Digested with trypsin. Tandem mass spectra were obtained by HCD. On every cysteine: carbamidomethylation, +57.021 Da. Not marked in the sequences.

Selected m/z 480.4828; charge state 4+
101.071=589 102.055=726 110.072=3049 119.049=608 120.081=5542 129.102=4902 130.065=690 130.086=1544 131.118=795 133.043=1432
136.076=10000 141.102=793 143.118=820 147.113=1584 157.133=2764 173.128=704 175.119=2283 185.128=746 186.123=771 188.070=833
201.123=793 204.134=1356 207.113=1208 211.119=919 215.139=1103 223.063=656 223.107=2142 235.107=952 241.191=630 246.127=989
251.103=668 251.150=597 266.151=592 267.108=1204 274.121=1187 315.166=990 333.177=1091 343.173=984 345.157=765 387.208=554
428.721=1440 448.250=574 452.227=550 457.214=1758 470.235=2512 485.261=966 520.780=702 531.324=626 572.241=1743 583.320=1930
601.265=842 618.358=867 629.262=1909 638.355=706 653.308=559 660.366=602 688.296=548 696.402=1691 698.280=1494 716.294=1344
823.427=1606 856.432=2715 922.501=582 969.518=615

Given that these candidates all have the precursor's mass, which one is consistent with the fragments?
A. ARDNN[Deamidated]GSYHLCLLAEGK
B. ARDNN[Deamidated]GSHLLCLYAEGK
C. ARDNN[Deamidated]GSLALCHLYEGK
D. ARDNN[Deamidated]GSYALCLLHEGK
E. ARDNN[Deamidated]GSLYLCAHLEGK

Select D (ARDNN[Deamidated]GSYALCLLHEGK).

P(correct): 98%
Fragment annotation: E immonium = 102.06 | H immonium = 110.07 | y1-H2O = 129.10 | y1-NH3 = 130.09 | C(cam) immonium = 133.04 | Y immonium = 136.08 | y1 = 147.11 | int. AL-CO = 157.13 | int. AL = 185.13 | y2-H2O = 186.12 | y2 = 204.13 | int. YA-CO = 207.11 | b2-NH3 = 211.12 | int. SY-CO = 223.11 | int. YA = 235.11 | int. LC-CO = 246.13 | int. SY = 251.10 | int. LH = 251.15 | int. HE = 267.11 | int. LC = 274.12 | y3-H2O = 315.17 | y3 = 333.18 | b3 = 343.17 | int. ALC = 345.16 | int. LCL = 387.21 | y7++ = 428.72 | y4-H2O = 452.23 | b4 = 457.21 | y4 = 470.24 | y8++ = 485.26 | y9++ = 520.78 | b5 = 572.24 | y5 = 583.32 | a6 = 601.27 | b6 = 629.26 | a7 = 688.30 | y6 = 696.40 | b7-H2O = 698.28 | b7 = 716.29 | y7 = 856.43 | y8 = 969.52